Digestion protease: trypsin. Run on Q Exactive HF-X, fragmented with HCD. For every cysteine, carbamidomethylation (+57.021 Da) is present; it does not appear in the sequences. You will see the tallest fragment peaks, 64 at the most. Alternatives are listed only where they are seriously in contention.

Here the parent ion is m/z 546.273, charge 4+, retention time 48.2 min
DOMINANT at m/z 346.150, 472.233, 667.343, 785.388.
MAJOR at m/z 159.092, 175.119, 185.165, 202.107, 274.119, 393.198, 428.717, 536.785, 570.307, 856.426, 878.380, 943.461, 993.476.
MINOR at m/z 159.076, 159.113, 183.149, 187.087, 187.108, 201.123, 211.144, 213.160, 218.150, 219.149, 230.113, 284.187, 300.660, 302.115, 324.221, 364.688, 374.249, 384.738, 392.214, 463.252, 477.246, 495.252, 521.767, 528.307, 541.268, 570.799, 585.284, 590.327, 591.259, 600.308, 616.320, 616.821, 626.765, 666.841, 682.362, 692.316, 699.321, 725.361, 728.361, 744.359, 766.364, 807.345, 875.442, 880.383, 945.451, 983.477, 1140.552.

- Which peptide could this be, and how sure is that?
  LPEHLTMGNFVSAGGAHASGTK
Match probability: 99%
Next best: none in contention

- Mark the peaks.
  y11++ at 472.23 | y9 at 785.39 | y11 at 943.46 | y9++ at 393.20 | y10++ at 428.72 | b9 at 993.48 | y10 at 856.43 | b2 at 211.14 | y6 at 600.31 | y12++ at 521.77 | y5 at 463.25 | a2 at 183.15 | b10 at 1140.55 | b4 at 477.25 | y8 at 728.36 | b5 at 590.33 | y4 at 392.21 | y6++ at 300.66 | y8++ at 364.69

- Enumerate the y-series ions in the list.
  y4, y5, y6, y8, y9, y10, y11 and y12.